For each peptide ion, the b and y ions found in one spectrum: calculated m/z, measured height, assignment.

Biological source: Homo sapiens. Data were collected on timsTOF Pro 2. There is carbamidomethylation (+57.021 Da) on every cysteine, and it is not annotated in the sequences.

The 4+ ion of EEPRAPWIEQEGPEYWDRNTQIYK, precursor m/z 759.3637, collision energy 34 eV
259.092|36 b2
340.672|100 b6 2+
423.260|11 y3
433.711|68 b7 2+
490.253|43 b8 2+
512.246|24 b4
652.366|46 y5
680.336|30 b6
693.844|51 y10 2+
806.891|44 y12 2+
835.402|51 y13 2+
866.416|34 b7
899.923|86 y14 2+
922.510|15 y7
963.953|14 y15 2+
979.500|31 b8
1028.474|92 y16 2+
1108.542|11 b9
1365.643|28 b11

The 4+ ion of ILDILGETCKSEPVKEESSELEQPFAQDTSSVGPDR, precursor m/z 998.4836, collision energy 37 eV
342.202|63 b3
359.180|29 y7 2+
387.199|33 y3
444.220|89 y4
455.286|18 b4
531.247|26 y10 2+
543.289|42 y5
566.765|76 y11 2+
568.370|29 b5
630.321|63 y6
680.345|17 b12 2+
688.826|100 y13 2+
717.353|16 y7
752.855|31 y14 2+
754.435|8 b7
818.400|40 y8
933.427|38 y9
971.496|49 b17 2+
1015.513|42 b9
1058.528|29 b19 2+
1061.486|8 y10
1123.049|62 b20 2+
1132.523|30 y11
1154.514|8 y21 2+
1179.591|27 b21 2+
1244.112|18 b22 2+
1279.591|32 y12
1308.141|23 b23 2+
1359.682|17 b12
1376.644|26 y13
1430.202|41 b25 2+
1465.721|29 b26 2+
1504.703|15 y14
1529.750|16 b27 2+

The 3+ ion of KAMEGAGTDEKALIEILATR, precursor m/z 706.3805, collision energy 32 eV
331.180|11 b3
347.204|49 y3
460.222|47 b4
460.288|48 y4
517.244|12 b5
559.761|53 b11 2+
573.372|100 y5
588.281|42 b6
595.280|97 b12 2+
628.882|99 y11 2+
651.822|58 b13 2+
702.414|33 y6
708.364|47 b14 2+
746.350|53 b8
815.499|74 y7
829.427|39 b16 2+
829.460|65 y16 2+
861.377|87 b9
893.981|12 y17 2+
921.487|62 b18 2+
928.583|51 y8
959.501|28 y18 2+
990.420|52 b10
995.020|90 y19 2+
999.620|12 y9
1118.515|29 b11
1127.715|83 y10
1256.757|27 y11

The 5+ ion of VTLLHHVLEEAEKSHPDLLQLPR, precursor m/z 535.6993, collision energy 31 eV
385.256|100 y3
513.314|26 y4
586.327|61 b10 2+
701.409|54 b6
739.482|22 y6

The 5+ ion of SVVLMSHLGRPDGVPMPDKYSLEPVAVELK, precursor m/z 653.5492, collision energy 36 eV
260.197|36 y2
286.176|54 b3
389.239|100 y3
399.260|54 b4
488.308|72 y4
530.301|12 b5
559.345|66 y5
624.348|41 y11 2+
658.413|76 y6
675.353|28 b13 2+
724.888|13 b14 2+
754.392|13 b7
755.466|27 y7
884.509|89 y8
924.497|14 b9
944.974|80 b18 2+
997.593|13 y9
1009.022|35 b19 2+
1080.598|29 b10
1090.553|70 b20 2+
1190.611|12 b22 2+
1247.688|25 y11
1292.678|25 b12
1448.768|12 b14

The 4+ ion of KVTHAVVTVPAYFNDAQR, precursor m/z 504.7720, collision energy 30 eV
269.161|6 b5 2+
303.178|5 y2
318.695|12 b6 2+
374.215|43 y3
418.753|69 b8 2+
466.277|28 b4
468.287|32 b9 2+
489.242|43 y4
537.314|14 b5
552.332|13 b11 2+
603.284|100 y5
636.383|11 b6
641.315|22 y11 2+
735.451|6 b7
750.353|5 y6
836.499|20 b8
913.416|24 y7
935.567|33 b9
984.453|5 y8
1103.657|11 b11

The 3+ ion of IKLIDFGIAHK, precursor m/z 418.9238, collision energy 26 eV
234.650|100 y4 2+
242.186|12 b2
284.172|35 y2
355.209|70 y3
355.270|59 b3
525.314|56 y5
672.383|10 y6
787.410|43 y7
1013.578|10 y9

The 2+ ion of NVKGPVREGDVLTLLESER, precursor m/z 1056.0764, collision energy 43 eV
391.194|100 y3
520.236|80 y4
880.500|22 b8
1052.548|54 b10
1365.749|56 b13

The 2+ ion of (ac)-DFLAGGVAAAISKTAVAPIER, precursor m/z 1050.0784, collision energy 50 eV
304.162|61 y2
514.298|100 y4
585.336|36 y5
684.404|71 y6
755.441|27 y7
856.489|53 y8

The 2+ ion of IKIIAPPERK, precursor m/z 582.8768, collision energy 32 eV
242.186|9 b2
303.214|6 y2
355.270|35 b3
432.257|1 y3
468.354|7 b4
529.309|11 y4
539.392|13 b5
626.362|100 y5
636.444|1 b6
697.399|71 y6
810.483|69 y7
923.567|58 y8
1051.662|3 y9

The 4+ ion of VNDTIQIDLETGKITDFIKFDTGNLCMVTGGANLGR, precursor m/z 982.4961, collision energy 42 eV
373.201|25 y8 2+
459.267|52 y4
543.277|30 b5
568.271|34 y11 2+
587.326|77 y6
644.347|97 y7
745.395|25 y8
844.464|28 y9
975.504|100 y10
1135.535|39 y11
1283.158|27 b23 2+
1340.179|33 b24 2+

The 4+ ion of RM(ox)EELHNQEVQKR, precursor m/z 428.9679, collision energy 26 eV
303.214|34 y2
406.690|83 b6 2+
431.272|82 y3
433.186|100 b3
451.246|15 y7 2+
463.711|48 b7 2+
527.740|45 b8 2+
530.341|43 y4
562.229|89 b4
675.313|40 b5
812.372|60 b6
1038.544|18 y8